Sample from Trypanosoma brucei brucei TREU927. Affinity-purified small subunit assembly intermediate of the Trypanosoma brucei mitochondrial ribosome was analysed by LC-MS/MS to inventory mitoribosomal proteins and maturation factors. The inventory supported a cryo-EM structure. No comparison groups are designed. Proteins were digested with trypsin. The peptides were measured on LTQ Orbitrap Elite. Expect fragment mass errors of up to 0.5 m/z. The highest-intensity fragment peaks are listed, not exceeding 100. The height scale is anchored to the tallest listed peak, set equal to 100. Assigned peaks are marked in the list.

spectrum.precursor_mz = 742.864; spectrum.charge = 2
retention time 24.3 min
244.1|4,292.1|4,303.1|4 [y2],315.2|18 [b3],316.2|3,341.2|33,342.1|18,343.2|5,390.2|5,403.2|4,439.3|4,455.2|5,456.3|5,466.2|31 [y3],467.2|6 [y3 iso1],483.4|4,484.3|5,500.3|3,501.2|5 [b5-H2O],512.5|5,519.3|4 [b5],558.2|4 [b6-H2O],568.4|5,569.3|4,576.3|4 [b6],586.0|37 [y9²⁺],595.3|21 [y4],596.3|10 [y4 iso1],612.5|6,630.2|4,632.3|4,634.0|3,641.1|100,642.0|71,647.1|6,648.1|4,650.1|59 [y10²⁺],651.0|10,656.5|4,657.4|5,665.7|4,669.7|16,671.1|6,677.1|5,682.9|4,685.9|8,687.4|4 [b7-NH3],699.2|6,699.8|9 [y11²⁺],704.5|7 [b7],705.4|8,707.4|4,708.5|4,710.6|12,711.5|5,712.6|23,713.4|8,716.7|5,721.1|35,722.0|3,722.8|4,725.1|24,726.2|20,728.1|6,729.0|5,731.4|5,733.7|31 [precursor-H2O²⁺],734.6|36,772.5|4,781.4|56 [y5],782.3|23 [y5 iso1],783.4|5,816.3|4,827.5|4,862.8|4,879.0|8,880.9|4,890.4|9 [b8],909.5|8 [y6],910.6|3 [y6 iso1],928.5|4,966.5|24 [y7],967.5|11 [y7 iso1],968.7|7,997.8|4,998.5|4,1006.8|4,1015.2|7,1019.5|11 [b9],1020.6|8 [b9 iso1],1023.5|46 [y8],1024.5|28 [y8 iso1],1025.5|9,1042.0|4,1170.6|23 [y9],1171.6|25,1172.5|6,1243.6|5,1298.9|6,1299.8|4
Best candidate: SVQFGGKWEYQR - very high
Modified residues: none
Calculated mass: 1483.7208 Da
Intensity explained: 41%
Cleavages seen: 10 of 11
Source protein: Uncharacterized protein (Tb08.5H5.480, Q57UJ2)
Taxon: Trypanosoma brucei
Observed mass: 1483.713 Da